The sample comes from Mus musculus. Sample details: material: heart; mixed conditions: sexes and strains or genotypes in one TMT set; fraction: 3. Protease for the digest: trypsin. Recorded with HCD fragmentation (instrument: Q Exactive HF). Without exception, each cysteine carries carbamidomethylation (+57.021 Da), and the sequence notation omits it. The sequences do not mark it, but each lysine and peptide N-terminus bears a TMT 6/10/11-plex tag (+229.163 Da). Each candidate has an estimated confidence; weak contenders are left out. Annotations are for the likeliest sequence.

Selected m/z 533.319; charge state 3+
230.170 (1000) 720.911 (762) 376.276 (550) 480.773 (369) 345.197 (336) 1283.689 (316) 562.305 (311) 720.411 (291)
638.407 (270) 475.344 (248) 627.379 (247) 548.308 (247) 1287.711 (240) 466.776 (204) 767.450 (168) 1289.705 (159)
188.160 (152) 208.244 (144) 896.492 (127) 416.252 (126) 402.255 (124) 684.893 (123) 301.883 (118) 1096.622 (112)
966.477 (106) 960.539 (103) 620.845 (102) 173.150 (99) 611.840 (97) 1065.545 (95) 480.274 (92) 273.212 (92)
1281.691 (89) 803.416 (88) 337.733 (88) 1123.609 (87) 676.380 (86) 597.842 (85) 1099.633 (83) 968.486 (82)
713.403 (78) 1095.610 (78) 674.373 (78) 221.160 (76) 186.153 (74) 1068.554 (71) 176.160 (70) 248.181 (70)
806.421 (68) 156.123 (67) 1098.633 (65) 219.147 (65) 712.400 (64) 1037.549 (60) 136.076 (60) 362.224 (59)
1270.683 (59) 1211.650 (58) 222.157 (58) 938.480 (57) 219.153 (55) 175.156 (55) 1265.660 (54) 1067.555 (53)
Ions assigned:
136.076  immonium Y
230.170  intact tag
376.276  y1
416.252  b3(2+)
611.840  b6(2+)
767.450  y4
896.492  y5
Best candidate: KDEDYLK
Reliability: leaning, 70%
Competing matches: DKEDYLK (doubtful, 10%)